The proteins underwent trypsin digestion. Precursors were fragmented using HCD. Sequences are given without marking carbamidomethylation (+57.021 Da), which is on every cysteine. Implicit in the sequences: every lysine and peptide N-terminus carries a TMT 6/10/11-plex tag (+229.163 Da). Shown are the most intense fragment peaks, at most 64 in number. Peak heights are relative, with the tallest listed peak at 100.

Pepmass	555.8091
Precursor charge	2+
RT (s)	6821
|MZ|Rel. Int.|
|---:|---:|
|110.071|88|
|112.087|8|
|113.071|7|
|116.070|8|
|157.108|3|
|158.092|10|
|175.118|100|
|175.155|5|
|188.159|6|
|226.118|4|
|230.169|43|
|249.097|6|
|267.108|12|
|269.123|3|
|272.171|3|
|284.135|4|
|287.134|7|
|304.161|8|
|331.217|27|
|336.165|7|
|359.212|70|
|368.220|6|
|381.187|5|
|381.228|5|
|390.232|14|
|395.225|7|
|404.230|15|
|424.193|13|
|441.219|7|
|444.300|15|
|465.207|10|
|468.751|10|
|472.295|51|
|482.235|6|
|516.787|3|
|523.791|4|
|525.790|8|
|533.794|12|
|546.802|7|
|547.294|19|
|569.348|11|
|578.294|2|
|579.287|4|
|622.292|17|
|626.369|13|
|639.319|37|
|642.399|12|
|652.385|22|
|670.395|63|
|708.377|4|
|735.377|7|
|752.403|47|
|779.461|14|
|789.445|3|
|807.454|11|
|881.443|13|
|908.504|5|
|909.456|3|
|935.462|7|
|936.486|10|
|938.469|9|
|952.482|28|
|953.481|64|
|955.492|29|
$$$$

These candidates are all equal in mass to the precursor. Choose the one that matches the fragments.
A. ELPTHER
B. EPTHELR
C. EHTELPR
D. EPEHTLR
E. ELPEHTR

Candidate A.

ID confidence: 0.99
Peak assignments: 110.071 imm(H), 112.087 imm(R-NH3), 157.108 y1-H2O, 158.092 y1-NH3, 175.118 y1, 230.169 cleaved tag, 249.097 internal HE-H2O, 267.108 internal HE, 287.134 y2-NH3, 304.161 y2, 331.217 a1, 336.165 internal PTH, 359.212 b1, 395.225 b5-H2O++, 404.230 b5++, 424.193 y3-NH3, 441.219 y3, 444.300 a2, 465.207 internal PTHE, 468.751 b6++, 472.295 b2, 546.802 p-H2O++, 547.294 p-NH3++, 569.348 b3, 622.292 y5-NH3, 639.319 y5, 642.399 a4, 652.385 b4-H2O, 670.395 b4, 735.377 y6-NH3, 752.403 y6, 779.461 a5, 789.445 b5-H2O, 807.454 b5